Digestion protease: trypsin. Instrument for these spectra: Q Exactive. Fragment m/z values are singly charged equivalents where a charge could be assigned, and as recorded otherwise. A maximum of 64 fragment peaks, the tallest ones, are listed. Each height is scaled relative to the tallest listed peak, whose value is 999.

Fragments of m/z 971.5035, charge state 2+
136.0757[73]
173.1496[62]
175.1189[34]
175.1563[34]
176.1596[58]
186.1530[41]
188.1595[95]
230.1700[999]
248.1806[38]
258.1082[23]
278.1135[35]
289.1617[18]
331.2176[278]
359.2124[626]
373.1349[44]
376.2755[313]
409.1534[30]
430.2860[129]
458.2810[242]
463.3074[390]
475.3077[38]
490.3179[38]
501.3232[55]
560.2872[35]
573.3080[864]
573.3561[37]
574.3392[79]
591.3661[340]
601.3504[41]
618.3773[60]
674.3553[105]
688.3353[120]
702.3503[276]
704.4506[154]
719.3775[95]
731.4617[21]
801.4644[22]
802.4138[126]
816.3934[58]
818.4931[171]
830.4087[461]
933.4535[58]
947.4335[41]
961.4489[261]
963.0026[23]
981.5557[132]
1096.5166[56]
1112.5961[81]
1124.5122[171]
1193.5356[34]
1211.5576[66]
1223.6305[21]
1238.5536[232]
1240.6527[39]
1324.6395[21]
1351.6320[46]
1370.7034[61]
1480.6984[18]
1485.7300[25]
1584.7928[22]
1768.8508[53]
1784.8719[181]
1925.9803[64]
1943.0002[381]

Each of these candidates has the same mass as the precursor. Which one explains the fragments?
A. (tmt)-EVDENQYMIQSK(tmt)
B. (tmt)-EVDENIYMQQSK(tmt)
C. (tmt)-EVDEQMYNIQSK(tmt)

C
Matched b and y fragment ions: 12 for A, 10 for B and 17 for C.

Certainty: 99%
Peak annotations: 136.08 (imm. Y), 230.17 (intact tag), 258.11 (internal EQ), 278.11 (internal YN), 331.22 (a1+), 359.21 (b1+), 373.13 (internal DEQ), 376.28 (y1+), 409.15 (internal MYN), 430.29 (a2+), 458.28 (b2+), 463.31 (y2+), 573.31 (b3+), 573.36 (y3-H2O+), 574.34 (y3-NH3+), 591.37 (y3+), 674.36 (a4+), 702.35 (b4+), 704.45 (y4+), 801.46 (y5-NH3+), 802.41 (a5+), 818.49 (y5+), 830.41 (b5+), 933.45 (a6+), 961.45 (b6+), 981.56 (y6+), 1096.52 (a7+), 1112.60 (y7+), 1124.51 (b7+), 1223.63 (y8-NH3+), 1238.55 (b8+), 1240.65 (y8+), 1351.63 (b9+)